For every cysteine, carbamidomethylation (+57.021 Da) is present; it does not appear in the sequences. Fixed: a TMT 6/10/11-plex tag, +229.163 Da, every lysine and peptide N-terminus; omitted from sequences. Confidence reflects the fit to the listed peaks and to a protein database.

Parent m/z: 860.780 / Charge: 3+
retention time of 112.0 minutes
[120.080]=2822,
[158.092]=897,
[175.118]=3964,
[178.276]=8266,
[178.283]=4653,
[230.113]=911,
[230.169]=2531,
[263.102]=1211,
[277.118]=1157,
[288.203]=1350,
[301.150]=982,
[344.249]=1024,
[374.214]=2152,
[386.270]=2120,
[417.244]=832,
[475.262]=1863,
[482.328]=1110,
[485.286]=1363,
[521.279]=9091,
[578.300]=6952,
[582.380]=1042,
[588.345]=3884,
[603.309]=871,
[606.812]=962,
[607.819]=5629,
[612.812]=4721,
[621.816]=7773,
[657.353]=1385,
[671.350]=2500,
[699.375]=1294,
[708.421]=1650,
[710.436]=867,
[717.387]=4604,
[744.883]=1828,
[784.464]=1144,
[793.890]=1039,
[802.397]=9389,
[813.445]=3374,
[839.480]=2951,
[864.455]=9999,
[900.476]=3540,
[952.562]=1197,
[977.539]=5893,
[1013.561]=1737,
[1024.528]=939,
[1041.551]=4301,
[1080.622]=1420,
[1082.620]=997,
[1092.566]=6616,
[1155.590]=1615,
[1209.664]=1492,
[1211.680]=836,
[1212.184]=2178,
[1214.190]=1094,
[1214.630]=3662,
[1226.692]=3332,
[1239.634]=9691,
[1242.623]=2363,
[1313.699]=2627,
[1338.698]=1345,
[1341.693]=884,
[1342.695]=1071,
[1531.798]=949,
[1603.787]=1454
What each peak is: 175.118 -> y1, 374.214 -> y4, 475.262 -> y5, 588.345 -> y6, 717.387 -> y7, 864.455 -> y8, 977.539 -> y9, 1092.566 -> y10, 1239.634 -> y11, 1338.698 -> y12, 386.270 -> b1, 1041.551 -> b8, 521.279 -> b8++, 1155.590 -> b9, 578.300 -> b9++, 1242.623 -> b10, 621.816 -> b10++, 1341.693 -> b11, 671.350 -> b11++, 744.883 -> b12++, 1603.787 -> b13, 802.397 -> b13++, 158.092 -> y1-NH3, 699.375 -> y7-H2O, 482.328 -> b2-NH3, 708.421 -> b4-NH3, 1024.528 -> b8-NH3, 612.812 -> b10-H2O++, 793.890 -> b13-NH3++, 1013.561 -> a8, 1214.630 -> a10, 1313.699 -> a11, 230.113 -> int. TGA, 263.102 -> int. FD, 277.118 -> int. FE, 301.150 -> int. NSV, 120.080 -> imm(F), 230.169 -> whole tag, 1342.695 -> b11 isotope
Proposed sequence: RLPESGGDNSVFDIFELTGAAR
Estimated probability: 0.99
Modified residues: only the fixed ones | Chemical formula: C110[13C]4H179N30[15N]O37 | Backbone bonds with an ion: 13 of 21 | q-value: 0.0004 | Precursor neutral mass: 2579.318 Da | Cleavage: one end was not made by the enzyme | Order not fixed by the main ion series: L2-D8, G19-A21

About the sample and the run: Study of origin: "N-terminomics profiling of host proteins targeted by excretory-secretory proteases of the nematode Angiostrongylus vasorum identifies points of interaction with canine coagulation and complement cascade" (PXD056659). Species in the dataset: Canis lupus familiaris and Angiostrongylus vasorum. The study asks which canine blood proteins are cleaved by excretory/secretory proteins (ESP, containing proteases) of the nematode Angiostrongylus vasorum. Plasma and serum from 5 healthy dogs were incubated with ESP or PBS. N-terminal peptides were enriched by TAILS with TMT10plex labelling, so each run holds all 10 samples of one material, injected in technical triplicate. The sample: material: serum; health: healthy; tmt channels: Angiostrongylus vasorum ESP-treated and PBS control, 5 dogs each; extract: post-polymer N-terminal peptides (TAILS). Protease used: trypsin. Instrument = Orbitrap Fusion Lumos; fragmentation = HCD.